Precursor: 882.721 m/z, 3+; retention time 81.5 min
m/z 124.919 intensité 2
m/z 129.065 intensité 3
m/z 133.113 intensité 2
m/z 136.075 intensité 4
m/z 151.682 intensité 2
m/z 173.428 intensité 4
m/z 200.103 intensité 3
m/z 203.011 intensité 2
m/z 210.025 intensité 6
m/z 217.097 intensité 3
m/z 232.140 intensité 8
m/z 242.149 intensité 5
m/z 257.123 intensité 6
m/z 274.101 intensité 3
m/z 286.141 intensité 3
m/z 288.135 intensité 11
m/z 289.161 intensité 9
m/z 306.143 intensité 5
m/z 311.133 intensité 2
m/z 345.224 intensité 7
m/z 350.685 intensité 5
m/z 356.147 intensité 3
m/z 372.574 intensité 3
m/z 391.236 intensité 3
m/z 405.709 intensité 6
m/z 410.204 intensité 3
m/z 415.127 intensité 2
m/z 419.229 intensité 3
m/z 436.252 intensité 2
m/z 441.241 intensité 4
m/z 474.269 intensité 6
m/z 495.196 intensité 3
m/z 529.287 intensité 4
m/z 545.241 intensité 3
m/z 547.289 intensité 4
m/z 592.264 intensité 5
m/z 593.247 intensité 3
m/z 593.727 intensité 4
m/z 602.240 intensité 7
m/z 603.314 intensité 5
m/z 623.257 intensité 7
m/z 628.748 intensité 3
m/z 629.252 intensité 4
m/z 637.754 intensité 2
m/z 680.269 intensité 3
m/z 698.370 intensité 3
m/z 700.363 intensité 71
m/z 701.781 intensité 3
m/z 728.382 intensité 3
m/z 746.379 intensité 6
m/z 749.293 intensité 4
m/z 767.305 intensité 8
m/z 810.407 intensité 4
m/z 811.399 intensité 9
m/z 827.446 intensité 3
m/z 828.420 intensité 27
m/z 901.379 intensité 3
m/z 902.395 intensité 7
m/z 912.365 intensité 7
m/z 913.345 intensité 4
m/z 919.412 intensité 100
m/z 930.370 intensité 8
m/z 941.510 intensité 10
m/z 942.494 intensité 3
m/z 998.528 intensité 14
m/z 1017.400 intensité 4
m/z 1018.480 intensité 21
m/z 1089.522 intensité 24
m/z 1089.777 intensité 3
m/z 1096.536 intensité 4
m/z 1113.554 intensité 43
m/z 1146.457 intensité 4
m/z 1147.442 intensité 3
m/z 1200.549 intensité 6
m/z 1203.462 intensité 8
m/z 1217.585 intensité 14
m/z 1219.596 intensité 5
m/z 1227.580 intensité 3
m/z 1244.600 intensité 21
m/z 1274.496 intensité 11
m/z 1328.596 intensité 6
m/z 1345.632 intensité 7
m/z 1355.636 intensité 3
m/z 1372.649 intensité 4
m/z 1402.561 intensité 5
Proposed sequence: DNQHQGSYSEGAQMN[+0.9840]GIQPEEIGR
Estimated confidence: 90%
Mods: deamidation on N15
Molecular formula: C107H164N34O43S
Theoretical neutral mass: 2645.1412 Da
Explained intensity: 55%
Backbone bonds with an ion: 19 of 23
Source protein: General vesicular transport factor p115 (USO1, O60763)
Species: Homo sapiens
Identified fragments: 232.140: y2+, 345.224: y3+, 474.269: y4+, 603.314: y5+, 700.363: y6+, 350.685: y6++, 828.420: y7+, 941.510: y8+, 998.528: y9+, 1113.554: y10+, 1244.600: y11+, 1372.649: y12+, 495.196: b4+, 623.257: b5+, 680.269: b6+, 767.305: b7+, 930.370: b8+, 1017.400: b9+, 1146.457: b10+, 1203.462: b11+, 602.240: b11++, 1274.496: b12+, 637.754: b12++, 1402.561: b13+, 701.781: b13++, 810.407: y7-H2O+, 811.399: y7-NH3+, 405.709: y7-H2O++, 1096.536: y10-NH3+, 1227.580: y11-NH3+, 1355.636: y12-NH3+, 749.293: b7-H2O+, 912.365: b8-H2O+, 913.345: b8-NH3+, 593.727: b11-NH3++, 628.748: b12-H2O++, 129.065: internal-GA, 200.103: internal-AQ, 242.149: internal-IQ, 257.123: internal-GAQ, 274.101: internal-SEG, 286.141: internal-N[+0.9840]GI, 356.147: internal-PEE, 136.075: imm. Y, 629.252: b12-H2O++ 13C

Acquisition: The sample was prepared from Homo sapiens. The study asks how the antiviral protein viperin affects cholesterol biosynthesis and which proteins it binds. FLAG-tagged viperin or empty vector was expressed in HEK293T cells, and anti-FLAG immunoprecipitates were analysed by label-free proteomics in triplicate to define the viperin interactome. Recorded for this sample: strain: HEK293T; material: cells; genotype: 3x-FLAG empty vector; treatment: anti-FLAG pull-down; extract: anti-FLAG immunoprecipitation. Peptides were produced with trypsin as the protease. Fragmentation was carried out by HCD, with Orbitrap Fusion as the instrument.